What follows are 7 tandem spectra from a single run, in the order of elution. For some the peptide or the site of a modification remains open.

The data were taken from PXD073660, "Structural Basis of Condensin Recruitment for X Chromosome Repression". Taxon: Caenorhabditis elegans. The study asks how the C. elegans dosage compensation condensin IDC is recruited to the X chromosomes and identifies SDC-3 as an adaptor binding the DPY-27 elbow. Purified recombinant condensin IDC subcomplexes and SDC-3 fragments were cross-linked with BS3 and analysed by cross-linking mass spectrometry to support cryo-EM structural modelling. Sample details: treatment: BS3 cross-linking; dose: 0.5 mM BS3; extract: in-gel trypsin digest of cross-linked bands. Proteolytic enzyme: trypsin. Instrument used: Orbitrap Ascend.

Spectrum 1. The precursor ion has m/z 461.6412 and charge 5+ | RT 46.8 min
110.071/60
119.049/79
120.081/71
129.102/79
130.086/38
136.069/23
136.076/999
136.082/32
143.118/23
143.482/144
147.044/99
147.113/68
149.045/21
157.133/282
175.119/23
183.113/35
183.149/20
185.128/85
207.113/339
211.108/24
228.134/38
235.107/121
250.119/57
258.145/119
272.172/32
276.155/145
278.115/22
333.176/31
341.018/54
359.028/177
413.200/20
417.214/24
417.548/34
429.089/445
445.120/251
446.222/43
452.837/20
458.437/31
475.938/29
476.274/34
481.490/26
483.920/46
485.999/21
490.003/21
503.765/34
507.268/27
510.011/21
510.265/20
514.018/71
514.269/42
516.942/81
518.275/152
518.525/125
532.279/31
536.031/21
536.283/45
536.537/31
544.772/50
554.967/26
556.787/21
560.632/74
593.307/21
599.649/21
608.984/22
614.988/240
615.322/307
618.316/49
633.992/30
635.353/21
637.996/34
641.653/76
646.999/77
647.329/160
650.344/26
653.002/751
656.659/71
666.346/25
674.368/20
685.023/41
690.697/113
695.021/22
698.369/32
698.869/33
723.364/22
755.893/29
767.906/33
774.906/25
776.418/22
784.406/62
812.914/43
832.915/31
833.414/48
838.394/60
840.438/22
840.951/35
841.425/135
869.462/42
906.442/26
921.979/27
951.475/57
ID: YALNYQRPPLHIDK[+57.0215]FDEK
ID confidence: outside chance, 35%
Other contenders: YALNYQRPPLHID[+57.0215]KFDEK (outside chance, 20%); YALNYQRPPLHIDKFD[+57.0215]EK (outside chance, 15%)
These differ only in where the modification sits.
Fragment annotation, assuming the first:
ion	m/z
imm H	110.07
imm F	120.08
y(1)-H2O+	129.10
y(1)-NH3+	130.09
imm Y	136.08
y(1)+	147.11
internal-AL-CO	157.13
internal-AL	185.13
a(2)+	207.11
internal-LN	228.13
b(2)+	235.11
internal-NY-CO	250.12
y(2)-H2O+	258.15
y(2)+	276.16
internal-NY	278.12
b(7)-H2O++	446.22
y(8)++	544.77
y(13)+++	560.63
y(14)+++	614.99
y(14)+++ M+1	615.32
y(15)+++	653.00
y(16)+++	690.70
y(11)++	698.37
y(11)++ M+1	698.87
y(5)+	723.36
y(12)-NH3++	767.91
y(12)++	776.42
y(6)+	838.39
y(14)++	921.98
y(7)+	951.48

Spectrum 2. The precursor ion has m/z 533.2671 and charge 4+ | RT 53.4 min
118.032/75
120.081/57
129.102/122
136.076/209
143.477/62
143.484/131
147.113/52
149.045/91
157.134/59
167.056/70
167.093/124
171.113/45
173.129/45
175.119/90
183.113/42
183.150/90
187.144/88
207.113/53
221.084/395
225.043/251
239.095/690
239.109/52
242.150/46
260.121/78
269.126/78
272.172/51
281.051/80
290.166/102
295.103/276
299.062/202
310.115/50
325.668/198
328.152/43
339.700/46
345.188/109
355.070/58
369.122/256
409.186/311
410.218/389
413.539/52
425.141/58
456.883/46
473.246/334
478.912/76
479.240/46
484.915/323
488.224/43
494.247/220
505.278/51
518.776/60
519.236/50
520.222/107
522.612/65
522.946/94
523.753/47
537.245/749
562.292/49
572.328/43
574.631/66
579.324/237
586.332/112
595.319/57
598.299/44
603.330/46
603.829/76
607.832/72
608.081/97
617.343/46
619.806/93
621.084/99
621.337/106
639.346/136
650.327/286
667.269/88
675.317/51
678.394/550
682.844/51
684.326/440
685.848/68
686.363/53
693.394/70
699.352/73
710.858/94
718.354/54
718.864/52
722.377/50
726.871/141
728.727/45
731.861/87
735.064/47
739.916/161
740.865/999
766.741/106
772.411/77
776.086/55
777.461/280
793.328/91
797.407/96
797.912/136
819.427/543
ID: [+57.0215]-HDDLEKKLSDELLQSM[+15.9949]R
ID confidence: outside chance, 30%
Other contenders: H[+57.0215]DDLEKKLSDELLQSM[+15.9949]R (outside chance, 30%); HD[+57.0215]DLEKKLSDELLQSM[+15.9949]R (outside chance, 10%)
These differ only in where the modification sits.
Fragment annotation, assuming the first:
ion	m/z
a(1)+	167.09
y(1)+	175.12
y(4)-H2O++	260.12
y(4)++	269.13
b(2)+	310.12
y(5)++	325.67
y(3)-CH4SO+	345.19
y(3)+	409.19
b(10)+++	413.54
b(3)+	425.14
y(4)-CH4SO+	473.25
b(12)+++	494.25
b(8)++	518.78
y(4)-H2O+	519.24
b(4)-H2O+	520.22
y(4)+	537.25
b(9)++	562.29
b(14)+++	574.63
y(5)-CH4SO+	586.33
b(10)++	619.81
y(5)+	650.33
b(5)+	667.27
b(11)-H2O++	675.32
b(11)++	684.33
b(12)-H2O++	731.86
b(12)++	740.87
b(13)++	797.41
b(13)++ M+1	797.91

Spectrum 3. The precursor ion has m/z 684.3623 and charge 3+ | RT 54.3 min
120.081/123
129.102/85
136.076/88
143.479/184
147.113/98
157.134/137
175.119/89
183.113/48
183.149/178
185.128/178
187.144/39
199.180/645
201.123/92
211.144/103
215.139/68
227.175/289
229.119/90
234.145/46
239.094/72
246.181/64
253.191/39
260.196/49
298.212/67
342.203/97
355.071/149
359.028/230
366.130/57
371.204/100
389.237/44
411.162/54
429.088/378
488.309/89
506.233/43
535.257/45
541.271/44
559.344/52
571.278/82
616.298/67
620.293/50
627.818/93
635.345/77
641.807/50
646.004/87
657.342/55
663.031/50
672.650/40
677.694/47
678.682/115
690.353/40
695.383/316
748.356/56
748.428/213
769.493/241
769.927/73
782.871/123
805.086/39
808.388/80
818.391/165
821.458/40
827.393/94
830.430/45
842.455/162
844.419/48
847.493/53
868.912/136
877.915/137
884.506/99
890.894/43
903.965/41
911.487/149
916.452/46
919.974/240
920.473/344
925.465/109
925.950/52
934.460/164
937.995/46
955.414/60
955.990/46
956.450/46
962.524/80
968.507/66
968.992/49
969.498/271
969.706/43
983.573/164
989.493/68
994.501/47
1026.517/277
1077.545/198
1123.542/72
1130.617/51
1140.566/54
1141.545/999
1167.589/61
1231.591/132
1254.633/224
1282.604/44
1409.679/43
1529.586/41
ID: IDGKTYNIM[+31.9898]VDPIAVEIK
ID confidence: outside chance, 35%
Fragment annotation:
ion	m/z
y(1)-H2O+	129.10
imm Y	136.08
y(1)+	147.11
a(2)+	201.12
b(2)+	229.12
y(2)+	260.20
y(3)+	389.24
y(4)+	488.31
y(5)+	559.34
b(11)++	641.81
precursor-NH3+++	678.68
y(7)+	769.49
y(8)+	884.51
y(17)++	969.50
y(9)+	983.57
b(10)+	1167.59
b(11)+	1282.60

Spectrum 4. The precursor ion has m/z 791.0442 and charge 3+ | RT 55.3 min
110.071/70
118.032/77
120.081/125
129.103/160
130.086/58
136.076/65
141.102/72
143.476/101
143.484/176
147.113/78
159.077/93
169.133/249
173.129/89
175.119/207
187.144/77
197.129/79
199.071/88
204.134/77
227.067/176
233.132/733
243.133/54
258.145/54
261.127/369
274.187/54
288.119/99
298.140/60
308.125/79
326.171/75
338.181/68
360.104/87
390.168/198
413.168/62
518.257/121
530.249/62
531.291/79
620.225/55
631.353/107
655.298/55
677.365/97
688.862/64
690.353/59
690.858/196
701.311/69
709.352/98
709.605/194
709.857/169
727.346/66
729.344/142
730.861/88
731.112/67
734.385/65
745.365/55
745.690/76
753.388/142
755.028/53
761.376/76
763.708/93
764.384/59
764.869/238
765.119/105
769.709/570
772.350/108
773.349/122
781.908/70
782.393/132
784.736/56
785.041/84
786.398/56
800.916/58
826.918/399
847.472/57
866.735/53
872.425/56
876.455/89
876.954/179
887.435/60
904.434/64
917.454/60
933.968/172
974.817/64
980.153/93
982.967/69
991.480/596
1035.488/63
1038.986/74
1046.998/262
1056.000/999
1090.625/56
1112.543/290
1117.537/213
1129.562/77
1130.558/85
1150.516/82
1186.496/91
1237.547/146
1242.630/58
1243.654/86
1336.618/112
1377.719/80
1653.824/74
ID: M[+15.9949]LEDDVFEDTANKIC[+57.0215]K[+57.0215]LEK
ID confidence: favoured, 65%
Fragment annotation:
ion	m/z
imm F	120.08
y(1)-H2O+	129.10
y(1)-NH3+	130.09
y(1)+	147.11
b(2)-CH4SO+	197.13
a(2)+	233.13
y(2)-H2O+	258.15
b(2)+	261.13
internal-DTA	288.12
b(3)-CH4SO+	326.17
internal-EDD	360.10
b(3)+	390.17
b(5)+	620.23
y(10)++	631.35
y(11)++	688.86
y(5)+	734.39
y(12)++	753.39
precursor-CH4SO+++	769.71
precursor-H2O+++	785.04
y(13)++	826.92
y(6)+	847.47
y(14)++	876.46
y(14)++ M+1	876.95
y(15)++	933.97
y(16)-NH3++	982.97
y(16)++	991.48
y(17)-H2O++	1047.00
y(17)++	1056.00
y(18)++	1112.54

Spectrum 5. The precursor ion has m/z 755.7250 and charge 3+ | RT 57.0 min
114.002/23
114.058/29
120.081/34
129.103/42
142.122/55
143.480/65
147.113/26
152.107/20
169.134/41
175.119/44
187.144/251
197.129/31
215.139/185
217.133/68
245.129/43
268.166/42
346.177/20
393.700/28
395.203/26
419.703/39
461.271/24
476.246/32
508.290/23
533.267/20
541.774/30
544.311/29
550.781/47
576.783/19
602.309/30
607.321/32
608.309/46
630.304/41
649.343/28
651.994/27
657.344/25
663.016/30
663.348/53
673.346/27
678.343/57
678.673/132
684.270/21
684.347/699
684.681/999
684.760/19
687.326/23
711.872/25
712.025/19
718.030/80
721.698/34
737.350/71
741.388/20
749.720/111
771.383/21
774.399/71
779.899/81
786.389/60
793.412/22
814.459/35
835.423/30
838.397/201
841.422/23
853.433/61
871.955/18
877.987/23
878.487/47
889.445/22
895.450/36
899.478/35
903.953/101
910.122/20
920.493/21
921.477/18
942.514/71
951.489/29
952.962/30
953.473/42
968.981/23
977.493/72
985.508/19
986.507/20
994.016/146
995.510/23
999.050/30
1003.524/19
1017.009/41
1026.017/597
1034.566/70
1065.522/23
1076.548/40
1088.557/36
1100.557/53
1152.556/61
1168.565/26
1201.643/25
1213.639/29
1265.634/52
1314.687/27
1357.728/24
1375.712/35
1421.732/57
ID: ITPFTFHGVISNITEM[+15.9949]K[+57.0215]EK
ID confidence: favoured, 80%
Other contenders: ITPFTFHGVISNITEM[+15.9949]KE[+57.0215]K (outside chance, 10%)
These differ only in where the modification sits.
Protein: Zinc finger protein sdc-3 (sdc-3, P34706)
Fragment annotation, assuming the first:
ion	m/z
imm F	120.08
y(1)-H2O+	129.10
y(1)+	147.11
a(2)+	187.14
b(2)-H2O+	197.13
b(2)+	215.14
internal-TPF	346.18
y(6)++	419.70
y(3)+	461.27
y(7)++	476.25
y(8)++	533.27
y(4)-CH4SO+	544.31
y(9)++	576.78
y(4)+	608.31
internal-PFTFH	630.30
y(16)+++	651.99
y(17)+++	684.35
y(17)+++ M+1	684.68
internal-PFTFHG	687.33
y(18)+++	718.03
y(5)+	737.35
precursor-H2O+++	749.72
y(13)-NH3++	771.38
y(6)-CH4SO+	774.40
y(13)++	779.90
y(6)+	838.40
y(14)++	853.43
y(15)-CH4SO++	871.96
y(15)-NH3++	895.45
y(15)++	903.95
y(7)+	951.49
y(16)-NH3++	968.98
y(16)++	977.49
b(17)-H2O++	986.51
y(17)-CH4SO++	994.02
b(17)++	995.51
y(17)-H2O++	1017.01
y(17)++	1026.02
y(8)+	1065.52
y(18)++	1076.55
y(9)-CH4SO+	1088.56
y(9)+	1152.56
y(10)-CH4SO+	1201.64
y(10)+	1265.63
b(12)+	1314.69
y(12)-CH4SO+	1357.73
y(12)+	1421.73

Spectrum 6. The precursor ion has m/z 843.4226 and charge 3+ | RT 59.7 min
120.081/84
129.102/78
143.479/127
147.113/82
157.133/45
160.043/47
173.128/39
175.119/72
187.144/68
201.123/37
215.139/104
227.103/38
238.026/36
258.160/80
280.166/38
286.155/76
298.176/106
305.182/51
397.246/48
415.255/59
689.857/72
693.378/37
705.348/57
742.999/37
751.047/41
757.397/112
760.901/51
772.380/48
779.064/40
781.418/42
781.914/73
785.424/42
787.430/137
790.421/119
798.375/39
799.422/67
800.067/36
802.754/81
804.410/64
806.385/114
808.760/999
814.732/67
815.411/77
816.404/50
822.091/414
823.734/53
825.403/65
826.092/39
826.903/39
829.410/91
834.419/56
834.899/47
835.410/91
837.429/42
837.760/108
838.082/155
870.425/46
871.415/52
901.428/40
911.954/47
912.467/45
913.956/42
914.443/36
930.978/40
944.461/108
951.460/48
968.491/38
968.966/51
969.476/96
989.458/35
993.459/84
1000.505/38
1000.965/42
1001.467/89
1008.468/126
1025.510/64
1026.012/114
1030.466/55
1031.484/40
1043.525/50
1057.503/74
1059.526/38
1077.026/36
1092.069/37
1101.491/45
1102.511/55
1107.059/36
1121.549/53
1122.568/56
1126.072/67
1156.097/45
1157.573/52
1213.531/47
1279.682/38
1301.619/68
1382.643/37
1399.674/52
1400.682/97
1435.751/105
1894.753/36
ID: ITTVLNMKPEEILGM[+15.9949]VEEAAGTK plus a potassium ion in place of a proton (+37.956 Da), site not determined
ID confidence: probable, 90%
Protein: Mitotic chromosome and X-chromosome-associated protein mix-1 (mix-1, Q09591)
Fragment annotation:
ion	m/z
y(1)-H2O+	129.10
y(1)+	147.11
a(2)+	187.14
b(2)+	215.14
b(3)-H2O+	298.18
y(3)+	305.18
b(4)-H2O+	397.25
b(4)+	415.26
y(7)+	705.35
b(13)++	760.90
y(8)+	804.41
precursor-CH4SO+++	822.09
precursor-H2O+++	837.43
precursor-H2O+++ M+1	837.76
b(16)++	912.47
y(9)+	951.46
y(18)-CH4SO++	968.97
y(18)++	1000.97
y(18)++ M+1	1001.47
y(10)+	1008.47
y(19)-CH4SO++	1025.51
y(19)-CH4SO++ M+1	1026.01
y(19)++	1057.50
b(19)++	1077.03
y(11)+	1121.55
y(21)++	1157.57

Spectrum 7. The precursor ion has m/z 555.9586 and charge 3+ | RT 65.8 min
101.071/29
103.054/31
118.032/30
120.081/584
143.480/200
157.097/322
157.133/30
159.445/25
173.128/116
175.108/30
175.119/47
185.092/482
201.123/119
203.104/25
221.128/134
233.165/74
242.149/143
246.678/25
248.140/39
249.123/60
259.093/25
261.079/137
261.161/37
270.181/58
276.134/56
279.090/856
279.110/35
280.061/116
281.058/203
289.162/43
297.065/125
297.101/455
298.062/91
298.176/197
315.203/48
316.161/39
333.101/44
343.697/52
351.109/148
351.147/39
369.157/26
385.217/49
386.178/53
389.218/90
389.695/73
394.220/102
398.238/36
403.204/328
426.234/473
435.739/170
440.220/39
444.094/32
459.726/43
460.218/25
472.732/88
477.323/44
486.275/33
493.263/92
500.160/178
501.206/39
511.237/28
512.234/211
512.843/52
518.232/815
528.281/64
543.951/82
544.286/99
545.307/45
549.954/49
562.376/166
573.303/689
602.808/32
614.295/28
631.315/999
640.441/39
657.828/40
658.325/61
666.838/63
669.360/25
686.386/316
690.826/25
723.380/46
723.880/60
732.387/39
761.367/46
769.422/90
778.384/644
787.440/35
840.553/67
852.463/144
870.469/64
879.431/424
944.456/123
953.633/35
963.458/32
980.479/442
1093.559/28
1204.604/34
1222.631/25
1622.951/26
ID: [+26.0157]-SAIQFLTTFLDNNR
ID confidence: probable, 85%
Modified residues: an acetaldehyde adduct on the N-terminus | Calculated monoisotopic mass: 1664.8522 Da | Mass error: +1.0 ppm | Protein: Condensin complex subunit 1 (dpy-28, Q9U2M1)
Fragment annotation:
ion	m/z
imm Q	101.07
imm F	120.08
a(2)+	157.10
internal-TT-CO	175.11
y(1)+	175.12
b(2)+	185.09
internal-TT	203.10
internal-TF-CO	221.13
internal-FL-CO	233.17
internal-IQ	242.15
internal-QF-CO	248.14
internal-TF	249.12
internal-FL	261.16
a(3)+	270.18
internal-QF	276.13
y(2)+	289.16
b(3)+	298.18
y(5)++	316.16
y(3)-NH3+	386.18
internal-IQF	389.22
y(6)++	389.70
a(4)+	398.24
y(3)+	403.20
b(4)+	426.23
y(7)++	440.22
y(4)-NH3+	501.21
y(4)+	518.23
a(5)+	545.31
precursor-H2O+++	549.95
b(5)+	573.30
y(5)+	631.32
b(6)-NH3+	669.36
b(6)+	686.39
y(12)-H2O++	732.39
b(7)-H2O+	769.42
y(6)+	778.38
b(7)+	787.44
b(8)-H2O+	870.47
y(7)+	879.43
y(8)-NH3+	963.46
y(8)+	980.48
y(9)+	1093.56
y(10)-H2O+	1222.63